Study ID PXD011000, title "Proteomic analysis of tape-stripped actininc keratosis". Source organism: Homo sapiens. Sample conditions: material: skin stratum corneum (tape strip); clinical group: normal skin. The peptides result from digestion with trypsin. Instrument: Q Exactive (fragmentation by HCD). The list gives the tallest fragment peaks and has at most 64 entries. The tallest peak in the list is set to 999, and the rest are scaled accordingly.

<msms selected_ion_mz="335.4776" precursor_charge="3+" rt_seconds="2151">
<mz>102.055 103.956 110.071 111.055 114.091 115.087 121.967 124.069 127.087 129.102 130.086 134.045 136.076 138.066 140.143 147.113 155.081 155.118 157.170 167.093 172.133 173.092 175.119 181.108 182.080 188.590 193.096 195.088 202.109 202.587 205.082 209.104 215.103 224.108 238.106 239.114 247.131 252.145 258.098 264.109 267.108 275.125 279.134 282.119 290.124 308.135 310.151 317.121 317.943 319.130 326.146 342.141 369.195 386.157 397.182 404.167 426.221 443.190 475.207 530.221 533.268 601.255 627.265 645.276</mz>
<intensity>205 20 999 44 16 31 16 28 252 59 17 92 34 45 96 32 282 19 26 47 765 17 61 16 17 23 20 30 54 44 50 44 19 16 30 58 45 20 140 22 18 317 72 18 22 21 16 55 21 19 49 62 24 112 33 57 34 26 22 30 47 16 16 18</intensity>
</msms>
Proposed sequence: HHEASTHAD
Conf.: confident, 99%
Monoisotopic mass: 1003.4108 Da
Precursor mass error: +0.2 ppm
Matched intensity: 46%
Backbone bonds with an ion: 7 of 8
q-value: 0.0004
Peak assignments: immonium E at 102.06, immonium H at 110.07, y1 at 134.05, b2(2+) at 138.07, b3(2+) at 202.59, y2 at 205.08, b4(2+) at 238.11, a2 at 247.13, b2 at 275.13, internal-STH-H2O at 308.14, internal-THA at 310.15, internal-STH at 326.15, y3 at 342.14, b3-H2O at 386.16, internal-ASTH at 397.18, b3 at 404.17, y4 at 443.19, b4 at 475.21, y5 at 530.22, y6 at 601.26, b6-H2O at 645.28